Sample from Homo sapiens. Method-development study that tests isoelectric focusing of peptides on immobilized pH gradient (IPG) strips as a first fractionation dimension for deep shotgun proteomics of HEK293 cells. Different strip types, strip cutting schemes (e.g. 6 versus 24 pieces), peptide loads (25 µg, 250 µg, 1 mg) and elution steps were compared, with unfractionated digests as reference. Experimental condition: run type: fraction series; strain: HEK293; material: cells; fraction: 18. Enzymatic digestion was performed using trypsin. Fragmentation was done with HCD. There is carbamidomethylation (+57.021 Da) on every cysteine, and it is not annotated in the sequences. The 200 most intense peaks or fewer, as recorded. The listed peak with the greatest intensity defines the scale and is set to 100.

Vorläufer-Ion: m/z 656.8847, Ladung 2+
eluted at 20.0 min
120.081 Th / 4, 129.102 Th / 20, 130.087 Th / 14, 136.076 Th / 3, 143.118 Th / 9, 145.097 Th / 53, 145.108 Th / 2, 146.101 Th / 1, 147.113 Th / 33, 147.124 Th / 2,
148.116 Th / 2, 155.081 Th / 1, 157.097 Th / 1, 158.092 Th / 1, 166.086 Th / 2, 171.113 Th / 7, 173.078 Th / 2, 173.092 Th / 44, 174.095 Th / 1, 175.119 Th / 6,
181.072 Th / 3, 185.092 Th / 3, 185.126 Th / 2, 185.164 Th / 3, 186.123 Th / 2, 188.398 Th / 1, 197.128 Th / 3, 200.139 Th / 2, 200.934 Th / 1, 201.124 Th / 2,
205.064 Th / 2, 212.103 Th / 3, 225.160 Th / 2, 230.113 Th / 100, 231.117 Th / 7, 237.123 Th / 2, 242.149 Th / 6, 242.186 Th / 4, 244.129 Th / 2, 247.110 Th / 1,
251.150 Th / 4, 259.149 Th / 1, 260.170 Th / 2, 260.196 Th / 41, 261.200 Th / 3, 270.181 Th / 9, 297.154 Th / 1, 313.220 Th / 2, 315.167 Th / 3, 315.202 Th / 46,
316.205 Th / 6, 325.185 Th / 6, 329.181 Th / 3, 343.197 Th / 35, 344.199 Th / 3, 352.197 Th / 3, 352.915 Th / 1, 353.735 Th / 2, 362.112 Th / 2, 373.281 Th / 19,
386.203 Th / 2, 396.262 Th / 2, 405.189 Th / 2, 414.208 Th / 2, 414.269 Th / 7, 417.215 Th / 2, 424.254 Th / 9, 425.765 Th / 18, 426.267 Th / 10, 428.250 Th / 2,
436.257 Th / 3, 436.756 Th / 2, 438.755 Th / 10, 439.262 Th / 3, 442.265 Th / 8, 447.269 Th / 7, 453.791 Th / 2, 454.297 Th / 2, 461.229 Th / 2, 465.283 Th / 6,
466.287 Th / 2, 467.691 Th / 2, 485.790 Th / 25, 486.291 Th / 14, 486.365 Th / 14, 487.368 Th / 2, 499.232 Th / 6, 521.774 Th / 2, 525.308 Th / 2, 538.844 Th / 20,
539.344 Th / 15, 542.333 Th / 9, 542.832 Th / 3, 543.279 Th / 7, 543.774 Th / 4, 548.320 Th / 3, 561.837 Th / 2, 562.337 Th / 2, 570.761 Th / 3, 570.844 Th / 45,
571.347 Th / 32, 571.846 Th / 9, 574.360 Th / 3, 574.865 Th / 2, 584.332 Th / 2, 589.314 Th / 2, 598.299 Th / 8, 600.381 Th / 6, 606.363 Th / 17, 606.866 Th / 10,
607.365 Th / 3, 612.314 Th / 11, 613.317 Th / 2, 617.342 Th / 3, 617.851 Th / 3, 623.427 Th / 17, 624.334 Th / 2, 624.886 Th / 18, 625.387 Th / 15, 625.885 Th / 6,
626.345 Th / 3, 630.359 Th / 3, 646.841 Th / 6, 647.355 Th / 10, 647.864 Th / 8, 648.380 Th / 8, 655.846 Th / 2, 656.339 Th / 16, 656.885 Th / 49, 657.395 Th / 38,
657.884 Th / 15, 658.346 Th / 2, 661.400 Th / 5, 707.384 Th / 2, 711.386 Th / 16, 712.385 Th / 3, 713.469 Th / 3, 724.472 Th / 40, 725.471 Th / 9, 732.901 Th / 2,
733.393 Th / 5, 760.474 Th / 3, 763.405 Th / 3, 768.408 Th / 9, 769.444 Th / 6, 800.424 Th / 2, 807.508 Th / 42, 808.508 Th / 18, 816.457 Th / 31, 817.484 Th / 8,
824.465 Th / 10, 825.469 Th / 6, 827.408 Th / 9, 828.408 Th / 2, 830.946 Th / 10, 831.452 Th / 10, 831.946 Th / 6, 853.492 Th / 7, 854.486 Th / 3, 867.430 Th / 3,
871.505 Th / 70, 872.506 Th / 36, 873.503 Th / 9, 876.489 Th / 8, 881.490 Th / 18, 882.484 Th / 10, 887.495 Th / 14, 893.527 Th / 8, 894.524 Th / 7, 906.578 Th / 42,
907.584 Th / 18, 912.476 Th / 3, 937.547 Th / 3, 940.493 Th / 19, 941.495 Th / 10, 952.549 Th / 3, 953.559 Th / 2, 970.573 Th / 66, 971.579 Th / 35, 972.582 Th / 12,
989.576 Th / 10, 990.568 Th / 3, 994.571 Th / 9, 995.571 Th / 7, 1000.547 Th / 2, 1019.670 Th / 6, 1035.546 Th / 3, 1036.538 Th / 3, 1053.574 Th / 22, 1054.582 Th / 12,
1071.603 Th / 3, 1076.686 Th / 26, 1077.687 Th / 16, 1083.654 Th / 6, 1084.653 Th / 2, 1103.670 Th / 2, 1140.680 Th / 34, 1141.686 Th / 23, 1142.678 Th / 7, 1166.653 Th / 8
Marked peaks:
* 147.113 = y1 +K
* 260.196 = y2 +L
* 373.281 = y3 +I
* 486.365 = y4 +L
* 623.427 = y5 +H
* 724.472 = y6 +T
* 871.505 = y7 +M(ox)
* 436.257 = y7++
* 970.573 = y8 +V
* 485.790 = y8++
* 1083.654 = y9 +L
* 542.333 = y9++
* 1140.680 = y10 +G
* 570.844 = y10++
* 606.363 = y11++ +A
* 173.092 = b2 +TA
* 230.113 = b3 +G
* 343.197 = b4 +L
* 442.265 = b5 +V
* 827.408 = b8 +M(ox)TH
* 414.208 = b8++
* 940.493 = b9 +L
* 1053.574 = b10 +I
* 1166.653 = b11 +L
* 129.102 = y1-H2O
* 130.087 = y1-NH3
* 242.186 = y2-H2O
* 353.735 = y6-H2O++
* 807.508 = y7-CH4SO
* 853.492 = y7-H2O
* 906.578 = y8-CH4SO
* 453.791 = y8-CH4SO++
* 1076.686 = y10-CH4SO
* 538.844 = y10-CH4SO++
* 561.837 = y10-H2O++
* 574.360 = y11-CH4SO++
* 155.081 = b2-H2O
* 212.103 = b3-H2O
* 325.185 = b4-H2O
* 424.254 = b5-H2O
* 763.405 = b8-CH4SO
* 876.489 = b9-CH4SO
* 989.576 = b10-CH4SO
* 145.097 = a2
* 315.202 = a4
* 414.269 = a5
* 624.886 = p-CH4SO++
* 656.885 = p++
* 143.118 = internal GL-CO
* 171.113 = internal GL
* 242.149 = internal AGL
* 247.110 = internal VM(ox)
* 251.150 = internal HL
* 270.181 = internal GLV
* 352.197 = internal THL
* 417.215 = internal GLVM(ox)
* 465.283 = internal THLI
* 499.232 = internal M(ox)THL
* 146.101 = a2 isotope
* 148.116 = y1 isotope
* 174.095 = b2 isotope
* 231.117 = b3 isotope
* 261.200 = y2 isotope
* 316.205 = a4 isotope
* 344.199 = b4 isotope
* 436.756 = y7++ isotope
* 454.297 = y8-CH4SO++ isotope
* 466.287 = internal THLI isotope
* 486.291 = y8++ isotope
* 487.368 = y4 isotope
* 539.344 = y10-CH4SO++ isotope
* 542.832 = y9++ isotope
* 562.337 = y10-H2O++ isotope
* 571.347 = y10++ isotope
* 571.846 = y10++ 2nd isotope
* 574.865 = y11-CH4SO++ isotope
* 606.866 = y11++ isotope
* 607.365 = y11++ 2nd isotope
* 625.387 = p-CH4SO++ isotope
* 625.885 = p-CH4SO++ 2nd isotope
* 725.471 = y6 isotope
* 808.508 = y7-CH4SO isotope
* 828.408 = b8 isotope
* 872.506 = y7 isotope
* 873.503 = y7 2nd isotope
* 907.584 = y8-CH4SO isotope
* 941.495 = b9 isotope
* 971.579 = y8 isotope
* 972.582 = y8 2nd isotope
* 1054.582 = b10 isotope
* 1077.687 = y10-CH4SO isotope
* 1084.653 = y9 isotope
* 1141.686 = y10 isotope
Shortlist:
#1 TAGLVM(ox)THLILK [99%]
PTMs: oxidation on M6 | Chemical formula: C59H105N15O16S | Calculated mass: 1311.7584 Da | Precursor mass error: -2.7 ppm | Bonds covered: 11 of 11 | Protein's organism: Homo sapiens | Order not shown by the fragments: none